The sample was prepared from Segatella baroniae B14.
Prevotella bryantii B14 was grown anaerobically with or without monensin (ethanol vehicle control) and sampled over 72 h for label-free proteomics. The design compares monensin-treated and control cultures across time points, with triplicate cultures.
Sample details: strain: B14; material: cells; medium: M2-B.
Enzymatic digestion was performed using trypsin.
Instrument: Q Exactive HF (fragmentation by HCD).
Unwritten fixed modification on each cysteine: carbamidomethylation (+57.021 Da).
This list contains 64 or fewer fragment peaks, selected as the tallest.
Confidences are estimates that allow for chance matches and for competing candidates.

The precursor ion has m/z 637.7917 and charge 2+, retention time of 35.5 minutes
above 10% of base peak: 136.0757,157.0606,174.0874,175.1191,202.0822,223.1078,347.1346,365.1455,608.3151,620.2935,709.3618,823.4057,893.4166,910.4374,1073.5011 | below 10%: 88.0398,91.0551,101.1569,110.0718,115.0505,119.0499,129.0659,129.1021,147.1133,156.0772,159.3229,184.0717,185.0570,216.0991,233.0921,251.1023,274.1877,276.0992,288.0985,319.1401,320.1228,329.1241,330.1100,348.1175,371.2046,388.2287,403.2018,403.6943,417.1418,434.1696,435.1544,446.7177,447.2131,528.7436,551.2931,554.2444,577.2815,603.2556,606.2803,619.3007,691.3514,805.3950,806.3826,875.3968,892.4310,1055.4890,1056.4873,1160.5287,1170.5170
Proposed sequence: NSYSNTGYNVR - 99%
Mods: none; Formula: C53H79N17O20; Monoisotopic mass: 1273.5687 Da; Mass error: +0.1 ppm; Explained intensity: 84%; Neutral mass: 1273.569 Da
What each peak is:
- y1, 175.1191
- y2, 274.1877
- y3, 388.2287
- y4, 551.2931
- y5, 608.3151
- y6, 709.3618
- y7, 823.4057
- y8, 910.4374
- y9, 1073.5011
- y10, 1160.5287
- b2, 202.0822
- b3, 365.1455
- y3-NH3, 371.2046
- y6-H2O, 691.3514
- y7-H2O, 805.3950
- y7-NH3, 806.3826
- y7-H2O 2+, 403.2018
- y7-NH3 2+, 403.6943
- y8-H2O, 892.4310
- y8-NH3, 893.4166
- y8-H2O 2+, 446.7177
- y8-NH3 2+, 447.2131
- y9-H2O, 1055.4890
- y9-NH3 2+, 528.7436
- b2-H2O, 184.0717
- b2-NH3, 185.0570
- b3-H2O, 347.1346
- b3-NH3, 348.1175
- b4-H2O, 434.1696
- b4-NH3, 435.1544
- a2, 174.0874
- internal-NT, 216.0991
- internal-SY-CO, 223.1078
- internal-SY-H2O, 233.0921
- internal-SY, 251.1023
- Imm-Y, 136.0757